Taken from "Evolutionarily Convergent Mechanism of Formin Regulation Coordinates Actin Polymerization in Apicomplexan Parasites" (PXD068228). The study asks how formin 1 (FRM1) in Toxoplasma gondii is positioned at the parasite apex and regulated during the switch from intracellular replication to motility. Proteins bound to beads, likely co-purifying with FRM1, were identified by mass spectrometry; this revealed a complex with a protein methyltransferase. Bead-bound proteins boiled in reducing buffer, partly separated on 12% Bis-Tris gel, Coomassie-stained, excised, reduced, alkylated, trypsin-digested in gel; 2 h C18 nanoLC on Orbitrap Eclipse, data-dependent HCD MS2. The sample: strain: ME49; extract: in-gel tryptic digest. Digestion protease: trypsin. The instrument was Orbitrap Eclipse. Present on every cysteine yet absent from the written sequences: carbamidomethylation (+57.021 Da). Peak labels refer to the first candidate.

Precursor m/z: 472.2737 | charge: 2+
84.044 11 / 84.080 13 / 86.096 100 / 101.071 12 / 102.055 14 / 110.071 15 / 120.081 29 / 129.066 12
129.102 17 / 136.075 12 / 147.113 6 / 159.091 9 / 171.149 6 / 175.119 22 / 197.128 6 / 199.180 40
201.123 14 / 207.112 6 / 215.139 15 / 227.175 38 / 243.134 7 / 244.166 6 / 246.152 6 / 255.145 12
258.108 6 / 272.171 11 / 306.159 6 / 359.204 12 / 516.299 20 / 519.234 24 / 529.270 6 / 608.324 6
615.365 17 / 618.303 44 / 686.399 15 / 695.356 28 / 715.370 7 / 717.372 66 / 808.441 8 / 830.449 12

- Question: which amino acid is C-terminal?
  Arginine [R].

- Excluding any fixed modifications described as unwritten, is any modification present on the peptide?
  The answer is no.

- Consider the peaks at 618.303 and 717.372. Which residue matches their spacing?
  The gap is 99.069, which matches valine (V), residue mass 99.068.

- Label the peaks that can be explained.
  86.10 imm. L/I | 175.12 y1 | 199.18 a2 | 227.18 b2 | 359.20 y3 | 519.23 y4 | 618.30 y5 | 717.37 y6 | 830.45 y7

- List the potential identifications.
  1) LLVVCPSR: high

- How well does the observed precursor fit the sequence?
  The theoretical value, m/z 472.2733, yields a relative error of +0.8 ppm.

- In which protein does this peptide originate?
  RNA helicase (TGME49_253090, S8FAP9), residues 748 to 755.